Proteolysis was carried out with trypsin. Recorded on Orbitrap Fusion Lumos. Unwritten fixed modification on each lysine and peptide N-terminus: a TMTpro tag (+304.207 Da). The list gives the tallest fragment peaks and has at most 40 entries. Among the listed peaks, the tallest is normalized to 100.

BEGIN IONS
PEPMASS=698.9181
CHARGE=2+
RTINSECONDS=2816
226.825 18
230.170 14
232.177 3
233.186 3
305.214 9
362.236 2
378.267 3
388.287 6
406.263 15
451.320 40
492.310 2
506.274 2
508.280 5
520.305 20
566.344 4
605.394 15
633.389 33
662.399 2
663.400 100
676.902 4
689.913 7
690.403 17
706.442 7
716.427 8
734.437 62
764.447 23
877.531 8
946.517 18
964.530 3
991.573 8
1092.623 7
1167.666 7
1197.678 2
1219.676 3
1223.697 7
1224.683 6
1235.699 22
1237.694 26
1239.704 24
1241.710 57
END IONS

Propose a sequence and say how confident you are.
TNLTPDK
Chance of being right: 99%
Also possible: none in contention

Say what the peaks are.
- 305.214: tag ion
- 378.267: a1
- 406.263: b1
- 451.320: y1
- 492.310: a2
- 520.305: b2
- 566.344: y2
- 605.394: a3
- 633.389: b3
- 663.400: y3
- 689.913: p-H2O²⁺
- 690.403: p-NH3²⁺
- 706.442: a4
- 716.427: b4-H2O
- 734.437: b4
- 764.447: y4
- 877.531: y5
- 946.517: b6
- 991.573: y6

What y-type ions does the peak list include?
y1, y2, y3, y4, y5 and y6.

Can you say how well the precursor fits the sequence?
Theoretical m/z 698.9182; mass error -0.2 ppm.

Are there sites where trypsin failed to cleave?
No missed sites.